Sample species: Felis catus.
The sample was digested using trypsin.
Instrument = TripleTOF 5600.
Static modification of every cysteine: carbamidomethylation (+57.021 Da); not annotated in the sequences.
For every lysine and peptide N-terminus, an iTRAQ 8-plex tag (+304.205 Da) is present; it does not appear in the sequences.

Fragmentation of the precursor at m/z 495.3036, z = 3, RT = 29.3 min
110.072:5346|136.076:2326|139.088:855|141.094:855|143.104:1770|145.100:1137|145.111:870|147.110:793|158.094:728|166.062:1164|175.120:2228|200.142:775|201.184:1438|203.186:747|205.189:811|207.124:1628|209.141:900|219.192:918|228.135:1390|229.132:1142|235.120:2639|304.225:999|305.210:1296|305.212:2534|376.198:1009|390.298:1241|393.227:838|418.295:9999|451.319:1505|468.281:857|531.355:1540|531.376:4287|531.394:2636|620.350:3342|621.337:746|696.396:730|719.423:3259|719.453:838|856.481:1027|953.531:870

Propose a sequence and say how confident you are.
LIPHVQVFAR (confident, 99%)

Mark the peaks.
110.072 imm. H, 158.094 y1-17, 175.120 y1, 207.124 internal PH-28, 228.135 internal VQ, 229.132 y2-17, 235.120 internal PH, 305.212 cleaved tag, 376.198 y3-17, 390.298 a1, 393.227 y3, 418.295 b1, 531.376 b2, 620.350 y5, 719.423 y6, 856.481 y7, 953.531 y8

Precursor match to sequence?
The expected m/z is 495.3065, making the error -5.9 ppm.

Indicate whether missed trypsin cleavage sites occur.
There are none.

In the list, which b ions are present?
b1 and b2.

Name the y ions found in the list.
y1, y3, y5, y6, y7 and y8.